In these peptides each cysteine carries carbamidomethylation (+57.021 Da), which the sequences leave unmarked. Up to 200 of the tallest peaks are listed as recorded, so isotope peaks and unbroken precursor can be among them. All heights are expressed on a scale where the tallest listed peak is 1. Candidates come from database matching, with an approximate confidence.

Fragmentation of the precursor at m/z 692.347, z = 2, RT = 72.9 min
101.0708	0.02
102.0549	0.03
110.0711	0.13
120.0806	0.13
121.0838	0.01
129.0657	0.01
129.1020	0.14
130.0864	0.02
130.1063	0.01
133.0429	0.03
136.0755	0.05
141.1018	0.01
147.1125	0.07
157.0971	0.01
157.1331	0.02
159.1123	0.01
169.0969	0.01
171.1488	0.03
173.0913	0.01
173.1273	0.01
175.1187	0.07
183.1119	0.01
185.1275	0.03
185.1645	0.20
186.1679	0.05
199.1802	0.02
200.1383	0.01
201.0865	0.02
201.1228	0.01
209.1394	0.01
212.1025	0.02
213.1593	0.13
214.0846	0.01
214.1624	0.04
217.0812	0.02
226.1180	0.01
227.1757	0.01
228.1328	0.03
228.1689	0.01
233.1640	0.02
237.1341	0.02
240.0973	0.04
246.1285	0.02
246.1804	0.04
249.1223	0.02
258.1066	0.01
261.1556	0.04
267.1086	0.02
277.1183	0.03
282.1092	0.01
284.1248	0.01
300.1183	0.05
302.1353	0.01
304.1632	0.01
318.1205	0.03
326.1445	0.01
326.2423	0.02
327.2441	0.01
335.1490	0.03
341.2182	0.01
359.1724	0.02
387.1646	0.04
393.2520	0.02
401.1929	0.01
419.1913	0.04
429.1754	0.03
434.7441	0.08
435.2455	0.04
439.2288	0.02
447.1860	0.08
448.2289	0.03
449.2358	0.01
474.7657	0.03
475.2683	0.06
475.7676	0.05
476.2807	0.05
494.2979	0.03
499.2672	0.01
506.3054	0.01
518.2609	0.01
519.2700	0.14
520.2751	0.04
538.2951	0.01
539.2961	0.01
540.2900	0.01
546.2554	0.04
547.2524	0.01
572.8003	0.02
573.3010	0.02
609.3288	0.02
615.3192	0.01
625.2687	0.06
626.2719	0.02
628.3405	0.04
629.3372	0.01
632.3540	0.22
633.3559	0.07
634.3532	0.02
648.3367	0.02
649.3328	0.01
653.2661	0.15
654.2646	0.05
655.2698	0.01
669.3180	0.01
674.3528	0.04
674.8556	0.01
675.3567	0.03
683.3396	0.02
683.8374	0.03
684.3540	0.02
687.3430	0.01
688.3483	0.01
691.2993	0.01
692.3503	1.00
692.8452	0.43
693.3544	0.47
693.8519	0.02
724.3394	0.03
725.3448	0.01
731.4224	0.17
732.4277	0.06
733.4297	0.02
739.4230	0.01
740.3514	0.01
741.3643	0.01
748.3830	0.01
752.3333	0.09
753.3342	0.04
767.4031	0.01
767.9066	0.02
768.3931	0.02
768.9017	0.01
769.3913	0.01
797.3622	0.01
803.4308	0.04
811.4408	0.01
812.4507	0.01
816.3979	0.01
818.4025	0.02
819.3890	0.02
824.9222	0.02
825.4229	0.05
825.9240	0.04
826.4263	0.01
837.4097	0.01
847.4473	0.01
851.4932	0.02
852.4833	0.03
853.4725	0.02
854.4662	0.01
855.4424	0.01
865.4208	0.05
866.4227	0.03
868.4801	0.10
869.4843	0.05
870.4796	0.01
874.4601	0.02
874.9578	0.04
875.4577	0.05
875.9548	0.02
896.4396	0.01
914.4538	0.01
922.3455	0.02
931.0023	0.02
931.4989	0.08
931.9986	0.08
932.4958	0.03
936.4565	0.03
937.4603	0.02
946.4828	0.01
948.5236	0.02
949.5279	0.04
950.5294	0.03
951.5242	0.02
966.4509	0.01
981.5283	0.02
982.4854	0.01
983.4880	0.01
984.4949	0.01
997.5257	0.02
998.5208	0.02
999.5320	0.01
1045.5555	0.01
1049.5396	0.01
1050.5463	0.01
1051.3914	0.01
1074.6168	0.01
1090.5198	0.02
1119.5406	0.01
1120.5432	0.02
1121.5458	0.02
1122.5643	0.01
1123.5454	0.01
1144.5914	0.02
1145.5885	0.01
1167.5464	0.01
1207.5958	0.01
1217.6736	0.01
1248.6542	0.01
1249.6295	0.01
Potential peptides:
#1 (pyro)-QQFEHVIALCR (confidence 50%)
#2 (pyro)-QQFEHVIAICR (confidence 50%)
Measured neutral mass: 1382.679 Da
What each peak is (first sequence): 175.1187 -> y1, 335.1490 -> y2, 448.2289 -> y3, 519.2700 -> y4, 632.3540 -> y5, 731.4224 -> y6, 868.4801 -> y7, 434.7441 -> y7^2+, 997.5257 -> y8, 499.2672 -> y8^2+, 1144.5914 -> y9, 572.8003 -> y9^2+, 240.0973 -> b2, 387.1646 -> b3, 653.2661 -> b5, 752.3333 -> b6, 865.4208 -> b7, 936.4565 -> b8, 1049.5396 -> b9, 318.1205 -> y2-NH3, 212.1025 -> a2, 359.1724 -> a3, 625.2687 -> a5, 724.3394 -> a6, 683.3396 -> prec-H2O^2+, 683.8374 -> prec-NH3^2+, 157.1331 -> internal-IA-CO, 185.1275 -> internal-IA, 209.1394 -> internal-HV-CO, 237.1341 -> internal-HV, 249.1223 -> internal-FE-CO, 267.1086 -> internal-EH, 277.1183 -> internal-FE, 101.0708 -> imm(Q), 102.0549 -> imm(E), 110.0711 -> imm(H), 120.0806 -> imm(F), 133.0429 -> imm(C(cam)), 121.0838 -> imm(F) isotope, 435.2455 -> y7^2+ isotope, 449.2358 -> y3 isotope, 520.2751 -> y4 isotope, 573.3010 -> y9^2+ isotope, 626.2719 -> a5 isotope, 633.3559 -> y5 isotope, 634.3532 -> y5 2nd isotope, 654.2646 -> b5 isotope, 655.2698 -> b5 2nd isotope, 725.3448 -> a6 isotope, 732.4277 -> y6 isotope, 733.4297 -> y6 2nd isotope, 753.3342 -> b6 isotope, 866.4227 -> b7 isotope, 869.4843 -> y7 isotope, 937.4603 -> b8 isotope, 998.5208 -> y8 isotope, 999.5320 -> y8 2nd isotope, 1050.5463 -> b9 isotope, 1145.5885 -> y9 isotope
Probably mixed in: LVLVDSVVKHELASSAYNK/3 at m/z 691.38, with 147.1125 -> y1, 213.1593 -> b2, 261.1556 -> y2, 326.2423 -> b3, 669.3180 -> y6, 740.3514 -> y7, 982.4854 -> y9, 1119.5406 -> y10

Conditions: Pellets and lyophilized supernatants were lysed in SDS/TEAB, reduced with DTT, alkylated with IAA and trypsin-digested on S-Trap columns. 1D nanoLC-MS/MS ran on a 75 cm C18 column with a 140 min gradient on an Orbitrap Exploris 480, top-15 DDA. The digesting enzyme was trypsin. Mass spectrometer Orbitrap Exploris 480, fragmentation HCD.